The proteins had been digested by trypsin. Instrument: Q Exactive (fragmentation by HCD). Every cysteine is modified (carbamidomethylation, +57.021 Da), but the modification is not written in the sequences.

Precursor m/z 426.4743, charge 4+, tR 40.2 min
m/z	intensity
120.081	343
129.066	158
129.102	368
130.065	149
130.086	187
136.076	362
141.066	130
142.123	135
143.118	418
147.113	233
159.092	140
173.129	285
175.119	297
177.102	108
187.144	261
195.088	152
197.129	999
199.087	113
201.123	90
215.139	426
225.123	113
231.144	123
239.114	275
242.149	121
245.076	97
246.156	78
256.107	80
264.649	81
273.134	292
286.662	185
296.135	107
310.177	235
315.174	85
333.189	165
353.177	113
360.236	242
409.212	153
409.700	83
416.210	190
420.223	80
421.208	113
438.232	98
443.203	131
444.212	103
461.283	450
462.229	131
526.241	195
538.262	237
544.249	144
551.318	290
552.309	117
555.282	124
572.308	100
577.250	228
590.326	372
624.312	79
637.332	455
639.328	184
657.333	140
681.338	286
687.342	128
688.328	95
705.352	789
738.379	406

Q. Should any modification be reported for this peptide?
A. No reportable modification.

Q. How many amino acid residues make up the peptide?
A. It contains 15 residues.

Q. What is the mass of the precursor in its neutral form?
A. (m/z − 1.00728) × 4 = 1701.868 Da.

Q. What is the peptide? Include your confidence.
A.
  ELLTHGFTVDETGRK (confident)

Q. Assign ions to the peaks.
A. 120.081 is F immonium, 129.102 is y1-H2O+, 130.086 is y1-NH3+, 147.113 is y1+, 215.139 is a2+, 225.123 is b2-H2O+, 231.144 is y4++, 286.662 is y5-H2O++, 296.135 is internal THG, 353.177 is y6++, 360.236 is y3+, 416.210 is y11+++, 443.203 is internal THGF, 461.283 is y4+, 555.282 is y10++, 590.326 is y5+, 687.342 is y6-H2O+, 688.328 is y6-NH3+, 705.352 is y6+

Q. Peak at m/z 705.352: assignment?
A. The signal at m/z 705.352 corresponds to y6+, namely the last 6 residues (DETGRK), charge 1+.